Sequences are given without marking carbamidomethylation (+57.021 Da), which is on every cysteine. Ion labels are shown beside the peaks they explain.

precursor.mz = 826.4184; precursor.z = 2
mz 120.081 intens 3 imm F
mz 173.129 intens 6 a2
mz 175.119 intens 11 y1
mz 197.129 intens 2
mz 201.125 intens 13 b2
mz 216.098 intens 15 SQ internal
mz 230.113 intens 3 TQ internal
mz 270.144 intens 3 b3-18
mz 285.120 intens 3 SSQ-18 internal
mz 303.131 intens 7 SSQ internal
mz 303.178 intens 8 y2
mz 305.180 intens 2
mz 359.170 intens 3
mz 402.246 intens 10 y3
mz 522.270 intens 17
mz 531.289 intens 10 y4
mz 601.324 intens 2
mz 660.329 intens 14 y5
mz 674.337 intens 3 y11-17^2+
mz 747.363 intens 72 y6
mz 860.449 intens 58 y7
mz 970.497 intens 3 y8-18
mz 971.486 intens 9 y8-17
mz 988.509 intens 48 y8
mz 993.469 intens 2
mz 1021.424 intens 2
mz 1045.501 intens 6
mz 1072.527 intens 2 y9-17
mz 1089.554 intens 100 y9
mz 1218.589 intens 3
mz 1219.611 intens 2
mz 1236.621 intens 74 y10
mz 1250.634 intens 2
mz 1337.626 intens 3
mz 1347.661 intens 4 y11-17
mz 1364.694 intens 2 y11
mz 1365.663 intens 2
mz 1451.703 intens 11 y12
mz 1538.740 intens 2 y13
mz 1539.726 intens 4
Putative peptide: ISSQFTQLSEEVQR
Chance of being right: 0.99
Modifications: none; Chemical formula: C70H114N20O26; Calculated mass: 1650.8213 Da; Precursor mass error: +0.6 ppm; Bond coverage: 13 of 13; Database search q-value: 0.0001; From protein: Tyrosine-protein kinase (LOC118270045, A0A9R0D623); Taxon: Spodoptera frugiperda; Observed mass: 1650.822 Da; Order not shown by the fragments: none

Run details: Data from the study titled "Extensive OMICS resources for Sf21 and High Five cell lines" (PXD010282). The study covers Spodoptera frugiperda and Trichoplusia ni. Experimental condition: strain: High Five; material: cells; extract: tryptic peptides, high pH reversed-phase prefractionated; method: MaxQuant Andromeda peak list, HCD FTMS. Enzyme used for proteolysis: trypsin. The peak lists were processed by MaxQuant, which moves fragments of known charge to their 1+ m/z.